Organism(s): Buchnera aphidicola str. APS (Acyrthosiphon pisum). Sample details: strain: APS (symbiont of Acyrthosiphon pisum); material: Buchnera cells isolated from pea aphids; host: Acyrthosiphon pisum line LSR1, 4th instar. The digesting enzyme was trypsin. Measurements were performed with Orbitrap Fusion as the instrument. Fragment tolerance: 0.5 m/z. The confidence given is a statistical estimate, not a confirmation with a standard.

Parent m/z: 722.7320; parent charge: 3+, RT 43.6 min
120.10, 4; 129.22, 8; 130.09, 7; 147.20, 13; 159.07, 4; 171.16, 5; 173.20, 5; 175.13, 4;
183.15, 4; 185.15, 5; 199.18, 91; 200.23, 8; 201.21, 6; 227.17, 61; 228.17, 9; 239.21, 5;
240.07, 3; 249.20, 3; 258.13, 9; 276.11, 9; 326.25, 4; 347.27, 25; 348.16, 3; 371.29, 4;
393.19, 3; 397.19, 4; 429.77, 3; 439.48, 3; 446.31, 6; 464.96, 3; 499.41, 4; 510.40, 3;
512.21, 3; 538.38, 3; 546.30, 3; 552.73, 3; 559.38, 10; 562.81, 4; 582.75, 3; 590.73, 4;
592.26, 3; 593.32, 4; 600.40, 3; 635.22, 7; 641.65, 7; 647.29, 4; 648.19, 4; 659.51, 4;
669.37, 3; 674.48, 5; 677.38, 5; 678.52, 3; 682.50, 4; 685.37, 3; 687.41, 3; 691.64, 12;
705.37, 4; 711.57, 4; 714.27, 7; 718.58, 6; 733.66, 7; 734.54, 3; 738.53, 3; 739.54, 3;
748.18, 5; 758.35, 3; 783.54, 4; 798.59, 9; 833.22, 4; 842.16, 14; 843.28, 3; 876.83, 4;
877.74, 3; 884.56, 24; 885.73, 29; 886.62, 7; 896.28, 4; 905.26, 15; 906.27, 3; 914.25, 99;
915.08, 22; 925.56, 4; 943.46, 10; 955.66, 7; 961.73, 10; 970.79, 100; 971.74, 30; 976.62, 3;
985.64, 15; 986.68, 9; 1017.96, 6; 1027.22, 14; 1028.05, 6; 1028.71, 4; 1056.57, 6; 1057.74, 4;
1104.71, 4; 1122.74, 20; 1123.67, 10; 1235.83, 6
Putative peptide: ILIGSSC[+57.0215]SLLHTPIDLVAEK
Assignment confidence: very strong, 99%
Molecular formula: C96H164N24O30S; Error: -1.1 ppm; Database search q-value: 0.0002; Source protein: 5-methyltetrahydropteroyltriglutamate--homocysteine methyltransferase (metE, P57142); Position in protein: 315-334; Neutral mass: 2165.174 Da; Order not fixed by the main ion series: S8-L9, P13-I14
Peaks accounted for: 147.20 y1 +K, 276.11 y2 +E, 347.27 y3 +A, 446.31 y4 +V, 559.38 y5 +L, 674.48 y6 +D, 884.56 y8 +PI, 985.64 y9 +T, 1122.74 y10 +H, 1235.83 y11 +L, 718.58 y13(2+) +SL, 798.59 y14(2+) +C[+57.0215], 842.16 y15(2+) +S, 885.73 y16(2+) +S, 914.25 y17(2+) +G, 970.79 y18(2+) +I, 1027.22 y19(2+) +L, 227.17 b2 +IL, 129.22 y1-H2O, 258.13 y2-H2O, 905.26 y17-H2O(2+), 961.73 y18-H2O(2+), 199.18 a2, 986.68 y9 iso1, 1123.67 y10 iso1